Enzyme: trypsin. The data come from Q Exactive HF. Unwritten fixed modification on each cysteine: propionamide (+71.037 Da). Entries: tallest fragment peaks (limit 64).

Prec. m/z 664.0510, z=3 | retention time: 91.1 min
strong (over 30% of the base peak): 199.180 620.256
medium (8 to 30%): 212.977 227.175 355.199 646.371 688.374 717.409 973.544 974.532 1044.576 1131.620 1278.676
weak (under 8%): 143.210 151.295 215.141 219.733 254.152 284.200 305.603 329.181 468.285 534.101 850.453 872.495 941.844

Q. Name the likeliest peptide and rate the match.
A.
* LIGLTTIFSATALGYLAHK: 99%

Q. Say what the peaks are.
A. a2 at 199.180, b2 at 227.175, b3 at 284.200, y4 at 468.285, y6 at 688.374, y8 at 872.495, y9 at 973.544, y10 at 1044.576, y11 at 1131.620, y12 at 1278.676

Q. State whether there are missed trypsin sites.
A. No missed sites.

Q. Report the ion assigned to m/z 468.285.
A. m/z 468.285 is labelled y4, which refers to the last 4 residues (LAHK), charge 1+.

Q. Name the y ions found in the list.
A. y4, y6, y8, y9, y10, y11 and y12.

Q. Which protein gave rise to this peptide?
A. Amine oxidase (MAOB, A0A140T837), residues 495 to 513.